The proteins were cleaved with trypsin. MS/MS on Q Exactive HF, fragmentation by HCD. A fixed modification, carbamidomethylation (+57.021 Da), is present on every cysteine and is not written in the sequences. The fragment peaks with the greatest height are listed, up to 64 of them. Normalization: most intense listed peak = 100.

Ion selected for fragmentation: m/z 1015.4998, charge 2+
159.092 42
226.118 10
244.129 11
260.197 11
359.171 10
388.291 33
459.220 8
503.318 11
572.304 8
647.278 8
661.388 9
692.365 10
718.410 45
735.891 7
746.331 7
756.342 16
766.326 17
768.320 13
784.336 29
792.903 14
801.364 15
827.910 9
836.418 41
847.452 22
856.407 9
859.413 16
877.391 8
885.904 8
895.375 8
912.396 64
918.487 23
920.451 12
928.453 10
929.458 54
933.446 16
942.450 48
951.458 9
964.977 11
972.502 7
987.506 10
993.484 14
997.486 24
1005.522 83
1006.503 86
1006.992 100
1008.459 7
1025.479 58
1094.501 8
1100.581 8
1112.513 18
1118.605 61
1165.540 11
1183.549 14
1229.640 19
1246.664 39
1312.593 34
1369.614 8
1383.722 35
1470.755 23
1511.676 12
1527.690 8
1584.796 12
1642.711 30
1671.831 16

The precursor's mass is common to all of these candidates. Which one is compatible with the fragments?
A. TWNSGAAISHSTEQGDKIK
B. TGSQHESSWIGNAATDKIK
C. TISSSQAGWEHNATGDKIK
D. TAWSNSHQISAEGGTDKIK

Answer: D (TAWSNSHQISAEGGTDKIK).

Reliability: high, 99%
Assigned peaks:
159.092 imm W
244.129 internal DK
260.197 y_2
359.171 b_3
388.291 y_3
503.318 y_4
647.278 b_6
661.388 y_6
692.365 y_13 2+
718.410 y_7
756.342 a_7
766.326 b_7-H2O
784.336 b_7
792.903 y_15 2+
827.910 y_16-NH3 2+
836.418 y_16 2+
847.452 y_8
877.391 b_17-NH3 2+
885.904 b_17 2+
895.375 b_8-NH3
912.396 b_8
918.487 y_9
920.451 y_17-H2O 2+
929.458 y_17 2+
933.446 b_18-H2O 2+
942.450 b_18 2+
964.977 y_18 2+
987.506 y_10-H2O
997.486 a_9
1005.522 y_10
1006.503 precursor-H2O 2+
1006.992 precursor-NH3 2+
1008.459 b_9-NH3
1025.479 b_9
1094.501 b_10-H2O
1112.513 b_10
1118.605 y_11
1165.540 b_11-H2O
1183.549 b_11
1229.640 y_12-NH3
1246.664 y_12
1312.593 b_12
1369.614 b_13
1383.722 y_13
1470.755 y_14
1527.690 b_15
1584.796 y_15
1642.711 b_16
1671.831 y_16